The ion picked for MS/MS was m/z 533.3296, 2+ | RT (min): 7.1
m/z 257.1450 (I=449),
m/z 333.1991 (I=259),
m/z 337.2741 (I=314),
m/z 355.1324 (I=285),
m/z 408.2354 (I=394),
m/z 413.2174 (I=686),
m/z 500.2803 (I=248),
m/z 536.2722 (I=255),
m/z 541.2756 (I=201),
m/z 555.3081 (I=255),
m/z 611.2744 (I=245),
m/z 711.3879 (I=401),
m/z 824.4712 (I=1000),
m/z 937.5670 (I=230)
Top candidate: KILGLQHEK
Assignment confidence: very high, 99%
Chemical formula: C48H84N14O13 | Theoretical neutral mass: 1064.6342 Da | Mass error: +9.8 ppm | Explained intensity: 44% | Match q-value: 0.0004 | Species: Hordeum vulgare
Interpreted peaks: 413.2174 = y3 | 541.2756 = y4 | 711.3879 = y6 | 824.4712 = y7

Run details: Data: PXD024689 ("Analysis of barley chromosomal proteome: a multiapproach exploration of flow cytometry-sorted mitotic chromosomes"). Sample: Hordeum vulgare. Recorded for this sample: strain: Morex. Proteins were digested with trypsin. Instrument = maXis.